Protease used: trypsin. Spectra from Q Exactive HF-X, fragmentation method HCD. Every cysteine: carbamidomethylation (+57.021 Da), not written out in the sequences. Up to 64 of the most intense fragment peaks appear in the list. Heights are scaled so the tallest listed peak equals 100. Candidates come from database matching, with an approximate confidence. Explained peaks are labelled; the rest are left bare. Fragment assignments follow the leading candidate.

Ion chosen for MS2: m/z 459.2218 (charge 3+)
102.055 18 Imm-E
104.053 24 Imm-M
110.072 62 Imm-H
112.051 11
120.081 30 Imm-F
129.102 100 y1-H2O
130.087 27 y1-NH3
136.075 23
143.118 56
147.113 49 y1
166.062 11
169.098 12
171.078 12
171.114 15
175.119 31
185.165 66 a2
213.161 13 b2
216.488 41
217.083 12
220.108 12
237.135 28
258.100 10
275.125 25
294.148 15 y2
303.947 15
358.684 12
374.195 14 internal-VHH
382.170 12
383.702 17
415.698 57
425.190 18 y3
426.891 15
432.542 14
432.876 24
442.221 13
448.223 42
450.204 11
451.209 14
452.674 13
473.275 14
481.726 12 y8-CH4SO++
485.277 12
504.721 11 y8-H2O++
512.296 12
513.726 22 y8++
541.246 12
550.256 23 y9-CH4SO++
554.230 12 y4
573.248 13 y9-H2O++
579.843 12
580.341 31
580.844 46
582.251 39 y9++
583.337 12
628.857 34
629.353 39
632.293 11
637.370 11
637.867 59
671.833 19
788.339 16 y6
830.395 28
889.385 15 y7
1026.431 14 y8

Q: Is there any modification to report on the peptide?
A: Yep: oxidation on M10.

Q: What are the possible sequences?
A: IVHHTSFEMM(ox)K 90%; or IVHHTSFEM(ox)MK 10%
The peaks do not settle the modification site.